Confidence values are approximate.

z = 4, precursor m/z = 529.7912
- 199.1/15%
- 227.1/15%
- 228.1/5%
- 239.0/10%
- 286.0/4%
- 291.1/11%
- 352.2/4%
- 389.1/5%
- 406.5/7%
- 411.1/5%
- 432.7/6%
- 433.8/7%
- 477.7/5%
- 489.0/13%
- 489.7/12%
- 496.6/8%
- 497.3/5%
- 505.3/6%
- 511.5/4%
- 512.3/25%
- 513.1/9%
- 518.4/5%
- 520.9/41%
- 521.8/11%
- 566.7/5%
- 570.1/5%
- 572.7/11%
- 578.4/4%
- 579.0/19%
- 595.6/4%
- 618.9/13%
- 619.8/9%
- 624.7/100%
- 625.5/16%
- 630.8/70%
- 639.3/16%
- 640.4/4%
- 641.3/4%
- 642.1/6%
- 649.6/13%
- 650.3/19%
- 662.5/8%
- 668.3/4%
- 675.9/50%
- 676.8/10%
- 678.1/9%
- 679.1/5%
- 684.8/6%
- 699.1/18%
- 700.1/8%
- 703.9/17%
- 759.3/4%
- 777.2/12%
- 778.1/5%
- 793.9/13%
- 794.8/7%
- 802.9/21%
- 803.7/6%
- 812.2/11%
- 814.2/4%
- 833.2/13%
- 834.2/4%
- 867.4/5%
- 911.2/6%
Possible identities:
#1 LIGVEPTESNVLSGGKPGPHK (prob. 99%)
Formula: C93H154N26O30 | Error: +1.5 ppm | Intensity explained: 36% | Bonds covered: 9 of 20 | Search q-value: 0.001 | Protein: Cysteine synthase (KP509_02G017000, A0A8T2VBN8) | Protein's organism: Ceratopteris richardii | Precursor neutral mass: 2115.136 Da | Order not shown by the fragments: G3-V4, P6-T7, S9-N10, L12-S13, G15-K21
Peak annotations: 199.1 -> a2, 227.1 -> b2, 389.1 -> y8++, 489.0 -> y10++, 512.3 -> b5, 513.1 -> b5 isotope, 520.9 -> b10++, 630.8 -> y19+++, 639.3 -> y13++, 699.1 -> b14++, 703.9 -> y14++, 759.3 -> y8-H2O, 777.2 -> y8, 778.1 -> y8 isotope, 802.9 -> y16++, 867.4 -> y17++

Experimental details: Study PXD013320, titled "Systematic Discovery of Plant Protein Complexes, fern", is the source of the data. Sample species: Ceratopteris richardii. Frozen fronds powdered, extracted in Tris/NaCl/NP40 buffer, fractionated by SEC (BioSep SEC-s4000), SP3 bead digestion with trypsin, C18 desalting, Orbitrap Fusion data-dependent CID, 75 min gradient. The sample: run type: fraction series; material: frond extract; extract: native extract, size exclusion chromatography. The proteins were cleaved with trypsin. Instrument: Orbitrap Fusion. Fragment m/z values are accurate only to about 0.5.